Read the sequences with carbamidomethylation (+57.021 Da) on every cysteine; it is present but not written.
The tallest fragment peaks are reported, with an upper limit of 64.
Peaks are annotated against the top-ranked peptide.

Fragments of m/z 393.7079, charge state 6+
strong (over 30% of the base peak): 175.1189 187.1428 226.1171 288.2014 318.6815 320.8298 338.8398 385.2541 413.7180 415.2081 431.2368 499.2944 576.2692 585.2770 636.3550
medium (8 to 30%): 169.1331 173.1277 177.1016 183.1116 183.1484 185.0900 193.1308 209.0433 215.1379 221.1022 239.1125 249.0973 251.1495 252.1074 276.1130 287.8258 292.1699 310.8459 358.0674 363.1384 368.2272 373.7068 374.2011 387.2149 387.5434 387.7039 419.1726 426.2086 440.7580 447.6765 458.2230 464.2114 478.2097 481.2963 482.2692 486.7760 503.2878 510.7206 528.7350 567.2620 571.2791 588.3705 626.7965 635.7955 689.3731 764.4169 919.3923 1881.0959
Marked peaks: {"y1": 175.12, "y2": 288.20, "y3": 385.25, "y3++": 193.13, "y4": 499.29, "y5": 636.36, "y5++": 318.68, "y6": 764.42, "y7++": 431.24, "y7+++": 287.83, "b2": 215.14, "b10++": 585.28, "y3-NH3": 368.23, "y4-NH3": 482.27, "y6-NH3++": 374.20, "b10-H2O++": 576.27, "a2": 187.14, "PQ internal": 226.12, "HL internal": 251.15, "HN internal": 252.11}
Leading candidate: LTTQEHGQHHLTIPQHNPLR, probable, 90%
Monoisotopic mass: 2356.2149 Da
Explained intensity: 50%
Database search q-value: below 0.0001
From protein: YcfA family protein (NITMOv2_3350, A0A0K2GGJ1)
Residues whose order the peaks leave open: L1-T2, T3-H10, L11-I13

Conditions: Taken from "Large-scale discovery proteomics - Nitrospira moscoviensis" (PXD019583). Sample species: Nitrospira moscoviensis. The sample: run type: fraction series; strain: M-1; genome: NZ_CP011801.1; material: cells; medium: NOB mineral salts medium with nitrite; setting: membrane bioreactor, steady state; extract: soluble protein fraction, high pH reversed-phase fractionated; fraction: high pH fraction 6. Proteolytic enzyme: trypsin. Source instrument: Q Exactive.